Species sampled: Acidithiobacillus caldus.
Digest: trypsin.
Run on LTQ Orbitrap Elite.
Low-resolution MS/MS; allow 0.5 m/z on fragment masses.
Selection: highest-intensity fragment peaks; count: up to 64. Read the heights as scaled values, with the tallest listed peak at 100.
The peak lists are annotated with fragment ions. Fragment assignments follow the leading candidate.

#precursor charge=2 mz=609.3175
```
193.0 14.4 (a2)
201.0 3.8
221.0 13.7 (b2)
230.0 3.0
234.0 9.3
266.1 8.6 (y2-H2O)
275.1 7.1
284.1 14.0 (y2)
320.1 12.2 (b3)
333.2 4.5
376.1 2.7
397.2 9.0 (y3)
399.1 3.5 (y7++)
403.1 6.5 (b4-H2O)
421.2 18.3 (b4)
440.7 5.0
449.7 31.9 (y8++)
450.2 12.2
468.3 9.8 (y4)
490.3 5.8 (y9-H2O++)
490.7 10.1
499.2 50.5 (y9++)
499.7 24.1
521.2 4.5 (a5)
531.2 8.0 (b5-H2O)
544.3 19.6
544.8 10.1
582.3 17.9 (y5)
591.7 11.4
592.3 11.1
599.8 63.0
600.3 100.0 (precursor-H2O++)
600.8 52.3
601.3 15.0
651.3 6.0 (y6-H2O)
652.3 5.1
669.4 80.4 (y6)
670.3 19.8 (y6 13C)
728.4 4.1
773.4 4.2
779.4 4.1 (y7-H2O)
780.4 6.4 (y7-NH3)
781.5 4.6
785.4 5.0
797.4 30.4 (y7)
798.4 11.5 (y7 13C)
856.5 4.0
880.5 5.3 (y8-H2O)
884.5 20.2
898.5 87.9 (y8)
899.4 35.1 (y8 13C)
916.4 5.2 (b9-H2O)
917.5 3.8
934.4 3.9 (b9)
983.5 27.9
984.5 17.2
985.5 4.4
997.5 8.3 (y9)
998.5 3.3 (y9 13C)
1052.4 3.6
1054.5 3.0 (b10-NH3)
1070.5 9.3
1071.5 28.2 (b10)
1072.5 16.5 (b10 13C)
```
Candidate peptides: {"GYVTQSNALHK": 0.99}
Monoisotopic mass: 1216.6200 Da
Share of listed intensity explained: 64%
Cleavages seen: 9 of 10
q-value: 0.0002
Order not shown by the fragments: G1-Y2